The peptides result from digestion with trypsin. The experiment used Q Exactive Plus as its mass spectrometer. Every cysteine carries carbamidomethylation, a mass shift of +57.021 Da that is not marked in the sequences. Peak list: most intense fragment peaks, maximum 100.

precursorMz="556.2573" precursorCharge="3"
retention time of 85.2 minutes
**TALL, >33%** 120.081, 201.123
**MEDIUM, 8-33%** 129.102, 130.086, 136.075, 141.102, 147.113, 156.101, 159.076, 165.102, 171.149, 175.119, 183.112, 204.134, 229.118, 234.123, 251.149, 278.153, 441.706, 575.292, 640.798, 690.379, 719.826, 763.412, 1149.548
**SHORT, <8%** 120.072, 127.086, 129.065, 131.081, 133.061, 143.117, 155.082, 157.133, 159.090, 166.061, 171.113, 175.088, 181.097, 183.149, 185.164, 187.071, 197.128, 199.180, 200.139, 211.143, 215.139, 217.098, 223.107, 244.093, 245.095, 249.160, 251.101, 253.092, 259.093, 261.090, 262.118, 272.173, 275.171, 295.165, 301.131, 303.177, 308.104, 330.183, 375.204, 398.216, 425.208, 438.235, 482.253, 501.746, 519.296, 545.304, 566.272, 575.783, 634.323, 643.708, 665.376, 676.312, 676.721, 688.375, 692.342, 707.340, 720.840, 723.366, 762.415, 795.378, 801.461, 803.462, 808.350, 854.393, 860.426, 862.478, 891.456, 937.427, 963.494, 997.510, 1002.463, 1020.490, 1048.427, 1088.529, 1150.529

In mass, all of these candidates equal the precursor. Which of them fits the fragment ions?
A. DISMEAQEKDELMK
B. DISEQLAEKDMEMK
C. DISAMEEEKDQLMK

It's C: DISAMEEEKDQLMK.

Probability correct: 0.90
Labelled peaks:
| m/z | ion |
|---|---|
| 129.102 | y(1)-H2O |
| 130.086 | y(1)-NH3 |
| 147.113 | y(1) |
| 201.123 | a(2) |
| 229.118 | b(2) |
| 278.153 | y(2) |
| 501.746 | y(8)-H2O²⁺ |
| 519.296 | y(4) |
| 566.272 | y(9)-H2O²⁺ |
| 634.323 | y(5) |
| 640.798 | y(10)²⁺ |
| 676.312 | y(11)²⁺ |
| 719.826 | y(12)²⁺ |
| 762.415 | y(6) |
| 891.456 | y(7) |
| 1020.490 | y(8) |
| 1149.548 | y(9) |